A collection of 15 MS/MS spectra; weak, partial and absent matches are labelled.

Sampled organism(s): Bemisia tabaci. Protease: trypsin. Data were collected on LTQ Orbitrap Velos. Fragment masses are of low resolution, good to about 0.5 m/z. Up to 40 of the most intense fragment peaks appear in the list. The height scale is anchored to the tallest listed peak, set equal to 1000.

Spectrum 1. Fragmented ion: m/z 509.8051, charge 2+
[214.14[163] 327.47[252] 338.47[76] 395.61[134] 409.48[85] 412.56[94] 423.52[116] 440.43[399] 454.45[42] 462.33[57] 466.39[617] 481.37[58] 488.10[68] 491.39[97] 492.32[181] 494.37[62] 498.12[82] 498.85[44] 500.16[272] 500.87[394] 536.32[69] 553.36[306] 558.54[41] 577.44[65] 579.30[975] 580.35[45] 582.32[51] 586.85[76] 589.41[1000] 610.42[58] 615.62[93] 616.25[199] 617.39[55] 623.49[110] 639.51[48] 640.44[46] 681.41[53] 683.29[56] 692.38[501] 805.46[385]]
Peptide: VNLIIGAYR [high, 99%]
Theoretical neutral mass: 1017.5971 Da
Error: -1.4 ppm
Order taken from the database: V1-N2, Y8-R9
Assigned peaks: [(214.14, "b2"), (327.47, "b3"), (409.48, "y3"), (440.43, "b4"), (466.39, "y4"), (500.87, "p-H2O^2"), (536.32, "b5-NH3"), (553.36, "b5"), (579.30, "y5"), (580.35, "y5 M+1"), (610.42, "b6"), (681.41, "b7"), (692.38, "y6"), (805.46, "y7")]

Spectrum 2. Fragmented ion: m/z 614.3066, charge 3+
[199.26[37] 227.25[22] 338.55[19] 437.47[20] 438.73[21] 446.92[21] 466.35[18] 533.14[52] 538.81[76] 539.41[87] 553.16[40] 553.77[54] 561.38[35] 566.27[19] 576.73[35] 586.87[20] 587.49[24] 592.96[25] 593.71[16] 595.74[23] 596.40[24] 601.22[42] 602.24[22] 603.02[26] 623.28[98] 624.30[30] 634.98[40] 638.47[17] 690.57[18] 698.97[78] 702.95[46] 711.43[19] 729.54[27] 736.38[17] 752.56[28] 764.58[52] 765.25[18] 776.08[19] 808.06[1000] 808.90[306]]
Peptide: LISMQM[Oxidation]GGDLGEVYRR [fairly high, 95%]; else LISM[Oxidation]QMGGDLGEVYRR [very low, 5%]
Localization is not certain.
Theoretical neutral mass: 1839.8971 Da
Error: +0.5 ppm
Order taken from the database: G7-R16
Assigned peaks for the leading candidate: [(199.26, "a2"), (227.25, "b2"), (539.41, "y14^3"), (561.38, "y10^2"), (634.98, "y11^2"), (698.97, "y12^2"), (764.58, "y13^2"), (808.06, "y14^2")]

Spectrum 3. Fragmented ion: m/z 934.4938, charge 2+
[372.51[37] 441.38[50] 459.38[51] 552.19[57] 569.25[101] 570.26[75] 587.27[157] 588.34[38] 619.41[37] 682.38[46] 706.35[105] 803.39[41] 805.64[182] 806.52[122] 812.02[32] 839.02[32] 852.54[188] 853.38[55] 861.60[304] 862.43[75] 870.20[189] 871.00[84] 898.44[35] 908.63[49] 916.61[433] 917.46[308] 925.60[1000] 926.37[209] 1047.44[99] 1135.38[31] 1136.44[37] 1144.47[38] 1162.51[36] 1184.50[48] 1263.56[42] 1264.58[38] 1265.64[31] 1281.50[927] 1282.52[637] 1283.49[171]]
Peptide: EKNSKPHIEVSTSQGVK [high, 99%]
Theoretical neutral mass: 1866.9799 Da
Error: -3.7 ppm
Order taken from the database: K2-K5, I8-E9, T12-V16
Assigned peaks: [(569.25, "b5-H2O"), (587.27, "b5"), (588.34, "b5 M+1"), (619.41, "y6"), (706.35, "y7"), (803.39, "b7-H2O"), (805.64, "y8"), (806.52, "y8 M+1"), (852.54, "b16-H2O^2"), (861.60, "b16^2"), (870.20, "y16^2"), (925.60, "p-H2O^2"), (1047.44, "y10"), (1144.47, "b10-H2O"), (1162.51, "b10"), (1184.50, "y11"), (1263.56, "y12-H2O"), (1281.50, "y12"), (1282.52, "y12 M+1")]

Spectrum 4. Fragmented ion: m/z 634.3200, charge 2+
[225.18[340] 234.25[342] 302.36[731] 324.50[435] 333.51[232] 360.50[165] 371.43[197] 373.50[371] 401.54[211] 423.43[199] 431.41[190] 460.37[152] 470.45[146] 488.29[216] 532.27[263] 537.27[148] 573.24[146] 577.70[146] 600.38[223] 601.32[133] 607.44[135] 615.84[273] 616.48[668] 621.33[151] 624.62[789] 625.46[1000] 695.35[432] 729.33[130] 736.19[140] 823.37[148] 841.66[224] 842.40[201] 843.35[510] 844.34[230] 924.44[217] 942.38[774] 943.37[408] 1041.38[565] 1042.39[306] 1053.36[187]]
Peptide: ITETQYTAGQR [high, 99%]
Theoretical neutral mass: 1266.6204 Da
Error: +4.0 ppm
Order taken from the database: A8-R11
Assigned peaks: [(431.41, "y4"), (532.27, "y5"), (573.24, "b5"), (577.70, "y10^2"), (625.46, "p-H2O^2"), (695.35, "y6"), (736.19, "b6"), (823.37, "y7"), (924.44, "y8"), (1053.36, "y9")]

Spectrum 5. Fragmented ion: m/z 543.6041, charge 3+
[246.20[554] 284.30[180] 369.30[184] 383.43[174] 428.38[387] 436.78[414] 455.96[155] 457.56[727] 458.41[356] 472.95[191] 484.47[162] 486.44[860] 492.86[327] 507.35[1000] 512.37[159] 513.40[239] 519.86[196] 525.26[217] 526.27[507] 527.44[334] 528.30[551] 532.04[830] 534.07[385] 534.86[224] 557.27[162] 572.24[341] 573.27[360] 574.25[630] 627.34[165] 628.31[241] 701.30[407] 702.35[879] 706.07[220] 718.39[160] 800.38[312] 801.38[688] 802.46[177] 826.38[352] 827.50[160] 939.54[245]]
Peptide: ISLNEQQNGADNLGR [fairly high, 90%]
Theoretical neutral mass: 1627.7914 Da
Error: -0.6 ppm
Order taken from the database: I1-N4, Q7-N8, D11-R15
Assigned peaks: [(428.38, "b4"), (472.95, "y9^2"), (492.86, "b9^2"), (528.30, "b10^2"), (557.27, "b5"), (574.25, "y5"), (627.34, "y6-H2O"), (628.31, "y6-NH3"), (702.35, "y7"), (706.07, "y13-H2O^2")]

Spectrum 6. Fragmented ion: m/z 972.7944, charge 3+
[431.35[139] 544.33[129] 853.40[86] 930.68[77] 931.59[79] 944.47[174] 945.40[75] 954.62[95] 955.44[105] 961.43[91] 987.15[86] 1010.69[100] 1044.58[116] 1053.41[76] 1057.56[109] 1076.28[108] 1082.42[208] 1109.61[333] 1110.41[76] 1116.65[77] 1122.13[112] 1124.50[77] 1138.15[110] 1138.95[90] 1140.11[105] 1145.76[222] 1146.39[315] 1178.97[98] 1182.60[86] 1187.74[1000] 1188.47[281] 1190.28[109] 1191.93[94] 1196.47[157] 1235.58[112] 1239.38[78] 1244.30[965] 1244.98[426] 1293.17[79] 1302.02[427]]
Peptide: EGVGNYGYNVSTGEFGDLINMGVLDPAK [low, 60%]
Assigned peaks: [(930.68, "b18^2"), (944.47, "y9"), (945.40, "y9 M+1"), (954.62, "b9"), (987.15, "b19^2"), (1053.41, "b10"), (1057.56, "y10"), (1109.61, "b21^2"), (1138.15, "b22^2"), (1187.74, "b23^2"), (1244.30, "b24^2"), (1302.02, "b25^2")]

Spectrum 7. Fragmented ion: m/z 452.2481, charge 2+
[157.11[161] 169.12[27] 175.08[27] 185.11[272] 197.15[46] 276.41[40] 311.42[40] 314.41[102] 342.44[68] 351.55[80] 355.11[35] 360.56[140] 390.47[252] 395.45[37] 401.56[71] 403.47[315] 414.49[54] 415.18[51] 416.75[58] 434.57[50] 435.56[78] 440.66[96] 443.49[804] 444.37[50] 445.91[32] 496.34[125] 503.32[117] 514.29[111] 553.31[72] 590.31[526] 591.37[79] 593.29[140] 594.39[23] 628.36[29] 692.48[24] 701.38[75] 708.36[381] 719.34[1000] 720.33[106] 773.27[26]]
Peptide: ALESINTR [high, 99%]
Theoretical neutral mass: 902.4821 Da
Error: -0.6 ppm
Order taken from the database: none
Assigned peaks: [(157.11, "a2 or y1-H2O"), (175.08, "y1"), (185.11, "b2"), (360.56, "y6^2"), (416.75, "y7^2"), (443.49, "p-H2O^2"), (496.34, "b5-H2O"), (503.32, "y4"), (514.29, "b5"), (590.31, "y5"), (591.37, "y5 M+1"), (628.36, "b6"), (719.34, "y6"), (720.33, "y6 M+1")]

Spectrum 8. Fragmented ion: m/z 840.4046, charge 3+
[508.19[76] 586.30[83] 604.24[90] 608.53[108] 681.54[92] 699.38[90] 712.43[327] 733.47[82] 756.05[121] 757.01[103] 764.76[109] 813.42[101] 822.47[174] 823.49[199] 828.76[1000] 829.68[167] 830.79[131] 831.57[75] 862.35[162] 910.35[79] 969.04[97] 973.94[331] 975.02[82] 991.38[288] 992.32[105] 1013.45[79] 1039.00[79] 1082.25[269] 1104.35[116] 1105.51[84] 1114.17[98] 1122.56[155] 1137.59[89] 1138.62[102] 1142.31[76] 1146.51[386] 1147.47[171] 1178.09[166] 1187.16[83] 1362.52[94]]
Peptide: QVESEKESLQEQLEEEEEAKK [high, 99%]
Theoretical neutral mass: 2518.1922 Da
Error: -0.1 ppm
Order taken from the database: Q1-V2, E7-Q10, E11-Q12, E17-K21
Assigned peaks: [(586.30, "y5-H2O"), (604.24, "y5"), (681.54, "y11^2"), (699.38, "b12-H2O^2"), (733.47, "y6"), (756.05, "b13-H2O^2"), (764.76, "b13^2 or y19^3"), (862.35, "y7"), (910.35, "y15^2"), (973.94, "y16^2"), (991.38, "y8"), (992.32, "y8 M+1"), (1013.45, "b9-NH3"), (1039.00, "y17^2"), (1082.25, "y18^2"), (1104.35, "y9"), (1105.51, "y9 M+1"), (1114.17, "b19-H2O^2"), (1137.59, "y19-H2O^2"), (1146.51, "y19^2"), (1178.09, "b20-H2O^2"), (1187.16, "b20^2 or y20-H2O^2")]

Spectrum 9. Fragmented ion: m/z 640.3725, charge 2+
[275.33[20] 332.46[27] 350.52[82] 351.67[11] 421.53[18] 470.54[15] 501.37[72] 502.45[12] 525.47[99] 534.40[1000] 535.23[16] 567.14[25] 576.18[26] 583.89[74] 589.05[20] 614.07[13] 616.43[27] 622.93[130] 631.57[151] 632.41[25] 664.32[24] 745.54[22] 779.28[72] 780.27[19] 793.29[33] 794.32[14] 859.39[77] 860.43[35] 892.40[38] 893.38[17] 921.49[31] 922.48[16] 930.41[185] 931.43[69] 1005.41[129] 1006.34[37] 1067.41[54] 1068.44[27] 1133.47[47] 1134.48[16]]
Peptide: LVHANEDLLKK [high, 99%]
Theoretical neutral mass: 1278.7296 Da
Error: +0.7 ppm
Order taken from the database: none
Assigned peaks: [(275.33, "y2"), (501.37, "y4"), (502.45, "y4 M+1"), (525.47, "y9-H2O^2"), (534.40, "y9^2"), (583.89, "y10^2"), (616.43, "y5"), (631.57, "p-H2O^2"), (664.32, "b6"), (745.54, "y6"), (779.28, "b7"), (780.27, "b7 M+1"), (859.39, "y7"), (860.43, "y7 M+1"), (892.40, "b8"), (893.38, "b8 M+1"), (930.41, "y8"), (931.43, "y8 M+1"), (1005.41, "b9"), (1006.34, "b9 M+1"), (1067.41, "y9"), (1068.44, "y9 M+1"), (1133.47, "b10"), (1134.48, "b10 M+1")]

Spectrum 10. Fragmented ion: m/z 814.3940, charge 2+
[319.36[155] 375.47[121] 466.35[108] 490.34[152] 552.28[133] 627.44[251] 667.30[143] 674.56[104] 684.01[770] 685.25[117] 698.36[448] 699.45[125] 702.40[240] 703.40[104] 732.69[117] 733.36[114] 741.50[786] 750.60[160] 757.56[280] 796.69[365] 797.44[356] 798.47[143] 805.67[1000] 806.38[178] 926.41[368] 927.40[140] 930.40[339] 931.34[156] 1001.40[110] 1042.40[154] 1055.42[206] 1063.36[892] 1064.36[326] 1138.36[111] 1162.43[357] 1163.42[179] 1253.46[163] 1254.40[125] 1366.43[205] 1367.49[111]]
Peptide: NFGFVHIDAHDLDK [high, 99%]
Theoretical neutral mass: 1626.7791 Da
Error: -3.4 ppm
Order taken from the database: F2-F4, I7-D8, L12-D13
Assigned peaks: [(466.35, "b4"), (490.34, "y4"), (627.44, "y5 or b11^2"), (684.01, "y12^2 or b12^2"), (698.36, "y6"), (699.45, "y6 M+1"), (702.40, "b6"), (703.40, "b6 M+1"), (741.50, "b13^2"), (757.56, "y13^2"), (805.67, "p-H2O^2"), (926.41, "y8"), (927.40, "y8 M+1"), (930.40, "b8"), (931.34, "b8 M+1"), (1001.40, "b9"), (1063.36, "y9"), (1064.36, "y9 M+1"), (1138.36, "b10"), (1162.43, "y10"), (1163.42, "y10 M+1"), (1253.46, "b11"), (1254.40, "b11 M+1"), (1366.43, "b12 or y12")]

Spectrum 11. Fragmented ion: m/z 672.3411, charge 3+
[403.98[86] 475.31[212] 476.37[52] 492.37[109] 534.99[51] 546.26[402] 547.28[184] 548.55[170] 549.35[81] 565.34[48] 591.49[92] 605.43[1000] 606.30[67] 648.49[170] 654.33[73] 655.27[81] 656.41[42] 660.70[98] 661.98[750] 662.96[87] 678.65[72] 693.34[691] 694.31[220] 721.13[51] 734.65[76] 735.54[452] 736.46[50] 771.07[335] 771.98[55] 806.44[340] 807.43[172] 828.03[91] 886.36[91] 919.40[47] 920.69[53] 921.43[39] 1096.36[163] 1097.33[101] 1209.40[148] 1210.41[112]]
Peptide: DFEHEDLPLIIFANWR [high, 99%]
Theoretical neutral mass: 2013.9949 Da
Error: +3.3 ppm
Order taken from the database: D1-L7
Assigned peaks: [(403.98, "y6^2"), (475.31, "y3"), (476.37, "y3 M+1"), (492.37, "b8^2"), (546.26, "y4"), (547.28, "y4 M+1"), (548.55, "b9^2"), (565.34, "y9^2"), (605.43, "b10^2"), (661.98, "b11^2"), (693.34, "y5"), (694.31, "y5 M+1"), (735.54, "b12^2"), (771.07, "b13^2"), (806.44, "y6"), (807.43, "y6 M+1"), (828.03, "b14^2"), (886.36, "b7"), (919.40, "y7"), (921.43, "b15^2"), (1096.36, "b9"), (1097.33, "b9 M+1")]

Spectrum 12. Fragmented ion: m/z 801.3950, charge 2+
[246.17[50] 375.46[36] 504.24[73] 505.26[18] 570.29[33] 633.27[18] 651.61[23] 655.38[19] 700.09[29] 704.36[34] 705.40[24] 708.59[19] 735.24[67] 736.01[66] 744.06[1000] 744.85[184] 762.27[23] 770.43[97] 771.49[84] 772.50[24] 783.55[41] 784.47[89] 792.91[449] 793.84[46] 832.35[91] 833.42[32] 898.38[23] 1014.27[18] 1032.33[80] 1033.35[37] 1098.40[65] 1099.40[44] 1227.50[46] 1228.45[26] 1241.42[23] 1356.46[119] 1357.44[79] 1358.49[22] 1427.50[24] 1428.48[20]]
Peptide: DANLRAEKAEEEAR [high, 99%]
Theoretical neutral mass: 1600.7805 Da
Error: -3.2 ppm
Order taken from the database: A2-N3, L4-R5, A6-E7
Assigned peaks: [(246.17, "y2"), (504.24, "y4"), (505.26, "y4 M+1"), (570.29, "b5"), (633.27, "y5"), (651.61, "y11^2"), (704.36, "y6"), (744.06, "y13^2"), (770.43, "b7"), (832.35, "y7"), (833.42, "y7 M+1"), (898.38, "b8"), (1032.33, "y9"), (1033.35, "y9 M+1"), (1098.40, "b10"), (1099.40, "b10 M+1"), (1227.50, "b11"), (1228.45, "b11 M+1"), (1356.46, "b12"), (1357.44, "b12 M+1"), (1427.50, "b13"), (1428.48, "b13 M+1")]

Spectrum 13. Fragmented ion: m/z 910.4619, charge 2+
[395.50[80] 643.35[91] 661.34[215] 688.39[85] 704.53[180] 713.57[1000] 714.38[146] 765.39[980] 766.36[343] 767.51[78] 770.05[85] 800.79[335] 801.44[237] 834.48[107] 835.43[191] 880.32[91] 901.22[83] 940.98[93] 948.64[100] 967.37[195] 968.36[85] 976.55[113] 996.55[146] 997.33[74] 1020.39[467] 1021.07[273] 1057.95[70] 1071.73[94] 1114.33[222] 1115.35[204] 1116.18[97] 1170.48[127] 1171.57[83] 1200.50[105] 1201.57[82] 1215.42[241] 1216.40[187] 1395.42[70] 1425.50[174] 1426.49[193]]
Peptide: [Gln->pyro-Glu]-QGLLPLTFSDPKDYDK [high, 99%]
Theoretical neutral mass: 1818.9040 Da
Error: +2.9 ppm
Order taken from the database: Q1-L3, P5-L6, P11-D13, Y14-K16
Assigned peaks: [(688.39, "b7-H2O"), (713.57, "y12^2"), (765.39, "y6"), (766.36, "y6 M+1"), (770.05, "y13^2"), (835.43, "b8-H2O"), (880.32, "y7"), (901.22, "p-H2O^2"), (967.37, "y8"), (968.36, "y8 M+1"), (1114.33, "y9"), (1215.42, "y10"), (1216.40, "y10 M+1"), (1395.42, "b13"), (1425.50, "y12"), (1426.49, "y12 M+1")]

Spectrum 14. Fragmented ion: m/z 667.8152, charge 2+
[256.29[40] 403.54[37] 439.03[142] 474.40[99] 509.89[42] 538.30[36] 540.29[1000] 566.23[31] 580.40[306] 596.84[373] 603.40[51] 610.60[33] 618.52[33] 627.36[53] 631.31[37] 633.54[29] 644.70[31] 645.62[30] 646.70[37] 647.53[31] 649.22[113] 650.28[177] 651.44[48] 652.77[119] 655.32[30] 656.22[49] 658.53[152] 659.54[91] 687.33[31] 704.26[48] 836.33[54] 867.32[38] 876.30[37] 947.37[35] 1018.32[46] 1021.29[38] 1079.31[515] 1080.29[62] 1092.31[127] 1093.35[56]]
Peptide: AALPDYEEANNK [fairly high, 90%]
Theoretical neutral mass: 1333.6150 Da
Error: +0.6 ppm
Order taken from the database: P4-D5, E7-K12
Assigned peaks: [(256.29, "b3"), (540.29, "y9^2"), (596.84, "y10^2"), (631.31, "b6"), (658.53, "p-H2O^2"), (687.33, "y6-NH3"), (704.26, "y6"), (867.32, "y7"), (1079.31, "y9"), (1080.29, "y9 M+1")]

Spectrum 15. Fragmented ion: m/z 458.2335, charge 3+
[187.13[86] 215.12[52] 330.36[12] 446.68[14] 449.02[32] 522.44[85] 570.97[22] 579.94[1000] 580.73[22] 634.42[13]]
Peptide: DVDFLDIDKHR [fairly high, 90%]
Theoretical neutral mass: 1371.6783 Da
Error: +0.3 ppm
Order taken from the database: D1-V2, D3-F4, L5-R11
Assigned peaks: [(187.13, "a2"), (215.12, "b2"), (449.02, "y7^2"), (522.44, "y8^2 or b9-H2O^2"), (570.97, "y9-H2O^2"), (579.94, "y9^2")]